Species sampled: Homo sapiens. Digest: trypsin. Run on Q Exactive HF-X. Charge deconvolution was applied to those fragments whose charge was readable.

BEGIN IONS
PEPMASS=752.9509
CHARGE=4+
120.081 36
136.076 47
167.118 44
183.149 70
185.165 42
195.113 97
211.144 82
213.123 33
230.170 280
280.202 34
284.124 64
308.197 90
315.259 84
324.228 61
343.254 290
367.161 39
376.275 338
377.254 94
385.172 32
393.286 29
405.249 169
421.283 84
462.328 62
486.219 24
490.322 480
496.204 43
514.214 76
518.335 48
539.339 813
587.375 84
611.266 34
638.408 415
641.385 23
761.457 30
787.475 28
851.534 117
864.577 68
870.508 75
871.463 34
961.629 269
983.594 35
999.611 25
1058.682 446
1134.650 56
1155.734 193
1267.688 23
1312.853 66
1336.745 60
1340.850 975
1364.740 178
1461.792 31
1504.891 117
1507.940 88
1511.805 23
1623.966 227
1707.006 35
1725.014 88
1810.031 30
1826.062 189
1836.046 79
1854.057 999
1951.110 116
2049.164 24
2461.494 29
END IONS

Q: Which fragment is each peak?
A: 376.275 -> y1 +K[TMT6plex] | 539.339 -> y2 +Y | 638.408 -> y3 +V | 864.577 -> y5 +LL | 961.629 -> y6 +P | 1058.682 -> y7 +P | 1155.734 -> y8 +P | 343.254 -> b1 +[TMT6plex]-L | 490.322 -> b2 +F | 587.375 -> b3 +P | 870.508 -> b5 +PW | 983.594 -> b6 +I | 1340.850 -> b7 +K[TMT6plex] | 1623.966 -> b10 +PAD | 1725.014 -> b11 +T | 1854.057 -> b12 +E | 1951.110 -> b13 +P | 1707.006 -> b11-H2O | 1836.046 -> b12-H2O | 315.259 -> a1 | 462.328 -> a2 | 1312.853 -> a7 | 1826.062 -> a12 | 1504.891 -> precursor^2 | 167.118 -> int. PP-CO | 183.149 -> int. PL-CO | 195.113 -> int. PP | 211.144 -> int. PL | 284.124 -> int. PAD | 308.197 -> int. PPL | 324.228 -> int. PLL | 385.172 -> int. PADT | 405.249 -> int. PPPL | 421.283 -> int. PPLL | 514.214 -> int. PADTE | 518.335 -> int. PPPLL | 611.266 -> int. PADTEP | 641.385 -> int. K[TMT6plex]PAD | 851.534 -> int. PPWIK[TMT6plex] | 120.081 -> immonium F | 136.076 -> immonium Y | 230.170 -> whole tag

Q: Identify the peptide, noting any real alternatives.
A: [TMT6plex]-LFPPWIK[TMT6plex]PADTEPPPLLVYK[TMT6plex] [99%]

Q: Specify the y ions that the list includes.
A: y1, y2, y3, y5, y6, y7 and y8.

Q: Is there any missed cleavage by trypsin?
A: Zero.

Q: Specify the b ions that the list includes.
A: b1, b2, b3, b5, b6, b7, b10, b11, b12 and b13.

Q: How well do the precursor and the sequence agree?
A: The error is -0.5 ppm, given a calculated m/z of 752.9513.